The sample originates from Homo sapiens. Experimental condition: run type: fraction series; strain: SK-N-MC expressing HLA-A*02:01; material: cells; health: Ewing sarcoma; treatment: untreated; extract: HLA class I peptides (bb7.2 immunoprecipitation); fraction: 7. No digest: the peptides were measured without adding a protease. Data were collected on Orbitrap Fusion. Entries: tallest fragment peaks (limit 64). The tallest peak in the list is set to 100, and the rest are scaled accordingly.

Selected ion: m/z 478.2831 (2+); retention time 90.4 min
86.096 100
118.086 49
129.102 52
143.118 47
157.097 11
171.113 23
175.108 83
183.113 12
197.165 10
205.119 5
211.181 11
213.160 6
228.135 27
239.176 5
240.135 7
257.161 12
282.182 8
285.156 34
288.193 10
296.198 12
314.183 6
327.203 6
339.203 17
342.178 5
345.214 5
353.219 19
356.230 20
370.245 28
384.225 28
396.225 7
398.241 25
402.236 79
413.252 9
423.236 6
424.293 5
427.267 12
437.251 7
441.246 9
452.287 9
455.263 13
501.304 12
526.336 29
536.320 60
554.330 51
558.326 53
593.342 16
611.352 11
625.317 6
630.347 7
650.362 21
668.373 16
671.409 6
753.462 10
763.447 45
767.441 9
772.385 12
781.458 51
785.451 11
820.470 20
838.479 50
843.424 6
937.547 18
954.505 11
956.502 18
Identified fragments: y1 +V at 118.09, y2 +G at 175.11, y3 +L at 288.19, y4 +G at 345.21, y5 +G at 402.24, y6 +V at 501.30, y7 +G at 558.33, y8 +L at 671.41, y10 +GG at 785.45, b2 +GL at 171.11, b3 +G at 228.14, b4 +G at 285.16, b5 +L at 398.24, b6 +G at 455.26, b7 +V at 554.33, b8 +G at 611.35, b9 +G at 668.37, b10 +L at 781.46, b11 +G at 838.48, y2-H2O at 157.10, y4-H2O at 327.20, b6-H2O at 437.25, b7-H2O at 536.32, b8-H2O at 593.34, b9-H2O at 650.36, b10-H2O at 763.45, b11-H2O at 820.47, a2 at 143.12, a4 at 257.16, a5 at 370.25, a6 at 427.27, a7 at 526.34, a10 at 753.46, imm L/I at 86.10
First choice: GLGGLGVGGLGV, probability 0.99
Modifications: none
Chemical formula: C42H74N12O13
Error: +1.9 ppm
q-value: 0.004
Protein match: Elastin (ELN, P15502)
Position in protein: 708-719
Precursor neutral mass: 954.552 Da
Residues the ladder does not order: G1-L2